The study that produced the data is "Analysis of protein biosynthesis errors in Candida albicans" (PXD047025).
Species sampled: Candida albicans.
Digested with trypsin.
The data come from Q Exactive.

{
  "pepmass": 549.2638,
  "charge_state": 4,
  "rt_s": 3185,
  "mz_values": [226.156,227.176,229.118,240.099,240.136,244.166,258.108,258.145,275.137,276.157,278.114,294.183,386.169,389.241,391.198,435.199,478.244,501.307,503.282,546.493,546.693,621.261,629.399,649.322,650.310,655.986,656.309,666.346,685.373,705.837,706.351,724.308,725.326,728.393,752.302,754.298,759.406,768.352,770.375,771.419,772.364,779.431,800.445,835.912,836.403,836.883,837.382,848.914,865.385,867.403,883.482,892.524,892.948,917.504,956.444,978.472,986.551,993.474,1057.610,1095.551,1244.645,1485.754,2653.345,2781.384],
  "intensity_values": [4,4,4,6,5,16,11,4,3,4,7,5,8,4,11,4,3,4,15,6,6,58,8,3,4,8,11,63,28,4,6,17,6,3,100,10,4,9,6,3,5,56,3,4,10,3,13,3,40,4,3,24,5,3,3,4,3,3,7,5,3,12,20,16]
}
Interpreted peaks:
- 229.118: b2
- 294.183: y2
- 655.986: y16 3+
- 706.351: b6
- 768.352: y6
Top hit: DLSSFRIDSYNKETDEFK - 60%
Measured neutral mass: 2193.026 Da
Probably mixed in: RYDDAMIIYNIEK (3+), giving y2 276.157, y3 389.241, b3 435.199, y4 503.282, b5 621.261, y5 666.346, b6 752.302, y6 779.431, b7 865.385, y7 892.524, b8 978.472